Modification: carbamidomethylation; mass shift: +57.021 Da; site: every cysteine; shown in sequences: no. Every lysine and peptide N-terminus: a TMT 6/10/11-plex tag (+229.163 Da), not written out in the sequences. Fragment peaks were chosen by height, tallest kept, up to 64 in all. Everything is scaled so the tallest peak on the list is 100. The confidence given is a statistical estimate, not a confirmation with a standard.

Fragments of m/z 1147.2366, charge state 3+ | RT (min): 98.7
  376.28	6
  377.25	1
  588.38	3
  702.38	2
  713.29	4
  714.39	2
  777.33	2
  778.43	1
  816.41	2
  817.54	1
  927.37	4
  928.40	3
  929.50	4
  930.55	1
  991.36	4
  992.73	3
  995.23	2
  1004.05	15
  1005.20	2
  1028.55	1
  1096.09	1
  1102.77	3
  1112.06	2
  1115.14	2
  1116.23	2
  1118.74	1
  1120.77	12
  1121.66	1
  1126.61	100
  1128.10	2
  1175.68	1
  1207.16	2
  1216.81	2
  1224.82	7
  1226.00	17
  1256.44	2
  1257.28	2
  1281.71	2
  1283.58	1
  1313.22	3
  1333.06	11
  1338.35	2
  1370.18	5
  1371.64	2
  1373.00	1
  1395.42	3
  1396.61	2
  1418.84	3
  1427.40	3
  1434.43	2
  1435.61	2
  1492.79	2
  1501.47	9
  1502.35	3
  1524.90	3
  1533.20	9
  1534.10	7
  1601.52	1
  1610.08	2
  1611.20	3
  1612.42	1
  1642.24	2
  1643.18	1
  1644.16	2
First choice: M[+15.9949]NNGDVDLTNDRYSMVGGNLVINNPDK [90%]
Mods: oxidation on M1
Formula: C138[13C]8H237N39[15N]2O50S2
Error: -1.0 ppm
Intensity explained: 11%
Backbone bonds with an ion: 6 of 26
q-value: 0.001
Protein match: Contactin-1 (Cntn1, P12960)
Protein positions: 79-105
Taxon: Mus musculus
Neutral mass: 3438.688 Da
Order not shown by the fragments: M1-D5, V6-D7, L8-V21, P25-D26
Peaks accounted for: [(376.28, "y1"), (588.38, "y3"), (777.33, "b5"), (778.43, "b5 isotope"), (816.41, "y5"), (817.54, "y5 isotope"), (929.50, "y6"), (930.55, "y6 isotope"), (991.36, "b7"), (1533.20, "b26++")]

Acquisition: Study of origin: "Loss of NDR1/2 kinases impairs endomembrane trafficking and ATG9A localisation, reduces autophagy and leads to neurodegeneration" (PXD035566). Biological source: Mus musculus. Experimental condition: strain: C57BL/6J background; material: hippocampus; time: postnatal day 20; extract: total proteome (phospho-enrichment flow-through), high-pH reversed-phase fraction; tmt mix: 5 control and 5 Ndr1/2 double knockout hippocampi; fraction: high-pH fraction 4. Digestion: trypsin. The instrument in this experiment was Orbitrap Eclipse; ions were fragmented by CID. Fragments were measured at unit resolution, so match them within 0.5 m/z.